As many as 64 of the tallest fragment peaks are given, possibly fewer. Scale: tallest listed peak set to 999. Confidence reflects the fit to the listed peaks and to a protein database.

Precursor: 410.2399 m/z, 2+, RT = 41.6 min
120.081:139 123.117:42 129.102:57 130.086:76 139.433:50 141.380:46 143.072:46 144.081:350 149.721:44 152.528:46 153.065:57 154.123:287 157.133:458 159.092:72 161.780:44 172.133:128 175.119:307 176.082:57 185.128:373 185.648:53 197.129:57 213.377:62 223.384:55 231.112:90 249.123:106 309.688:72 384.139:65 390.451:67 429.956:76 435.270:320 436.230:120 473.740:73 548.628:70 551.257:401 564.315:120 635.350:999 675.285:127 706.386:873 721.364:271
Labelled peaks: {"175.119": "y1", "435.270": "y3", "564.315": "y4", "635.350": "y5", "706.386": "y6", "185.128": "b2", "157.133": "a2", "120.081": "immonium F"}
Proposed peptide: LAAEFIR
How sure: almost certain
PTMs: none
Monoisotopic mass: 818.4650 Da
Mass error: +0.3 ppm
Matched intensity: 53%
Bonds covered: 5 of 6
Precursor neutral mass: 818.465 Da
Order taken from the database: F5-I6

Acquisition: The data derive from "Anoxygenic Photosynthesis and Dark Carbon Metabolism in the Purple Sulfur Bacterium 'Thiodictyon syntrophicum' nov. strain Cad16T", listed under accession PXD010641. The material is from Candidatus Thiodictyon syntrophicum str. Cad16. Sample details: strain: Cad16T; genome: GCA_002813775.1; material: cells from in situ dialysis bag culture; medium: autotrophic Pfennig's medium II; setting: Lake Cadagno chemocline, in situ. Digestion enzyme: trypsin. Acquired on Q Exactive with HCD.